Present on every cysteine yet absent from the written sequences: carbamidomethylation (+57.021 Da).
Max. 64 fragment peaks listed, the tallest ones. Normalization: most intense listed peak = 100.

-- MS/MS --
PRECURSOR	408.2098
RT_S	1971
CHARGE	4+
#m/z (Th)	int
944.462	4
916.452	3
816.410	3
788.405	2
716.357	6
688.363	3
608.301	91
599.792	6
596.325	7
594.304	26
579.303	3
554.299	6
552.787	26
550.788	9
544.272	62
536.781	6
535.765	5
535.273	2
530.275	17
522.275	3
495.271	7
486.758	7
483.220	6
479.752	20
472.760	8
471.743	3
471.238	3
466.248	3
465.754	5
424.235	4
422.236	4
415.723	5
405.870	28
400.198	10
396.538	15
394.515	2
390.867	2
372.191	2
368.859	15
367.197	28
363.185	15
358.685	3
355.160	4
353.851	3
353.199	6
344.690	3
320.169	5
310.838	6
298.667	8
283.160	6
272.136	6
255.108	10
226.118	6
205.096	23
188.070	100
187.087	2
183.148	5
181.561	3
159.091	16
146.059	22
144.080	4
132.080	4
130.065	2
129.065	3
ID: DRPARHPQEQPLW
ID confidence: 99%
Runners-up: none
Chemical formula: C72H108N24O20; Calculated monoisotopic mass: 1628.8172 Da; Precursor error: -4.3 ppm; Cleavages seen: 8 of 12; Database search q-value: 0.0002; Protein's organism: Homo sapiens; Observed mass: 1628.810 Da; Residues whose order the peaks leave open: D1-R2, P3-R5, P11-L12
Marked peaks: 608.301 b10²⁺; 544.272 b9²⁺; 405.870 b10³⁺; 367.197 b6²⁺; 205.096 y1; 479.752 b8²⁺; 159.091 Imm-W; 363.185 b9³⁺; 255.108 b2-NH3; 298.667 b5²⁺; 596.325 b5; 599.792 b10-NH3²⁺; 716.357 b6-NH3; 272.136 b2; 483.220 int. PQEQ; 226.118 int. PQ; 535.765 b9-NH3²⁺; 415.723 b7²⁺; 320.169 b8³⁺; 355.160 int. PQE; 579.303 b5-NH3; 358.685 b6-NH3²⁺; 471.743 b8-NH3²⁺+i; 471.238 b8-NH3²⁺; 187.087 y1-H2O; 535.273 b9-H2O²⁺

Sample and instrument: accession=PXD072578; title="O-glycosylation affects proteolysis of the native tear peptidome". Sample: Homo sapiens. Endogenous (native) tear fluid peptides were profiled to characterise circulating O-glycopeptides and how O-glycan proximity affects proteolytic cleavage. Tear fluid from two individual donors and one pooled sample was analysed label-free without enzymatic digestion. The sample: material: tear fluid; extract: endogenous peptides (10 kDa filtrate). No protease digestion was performed before the peptides were measured. Note that the data were acquired on Orbitrap Eclipse with HCD fragmentation.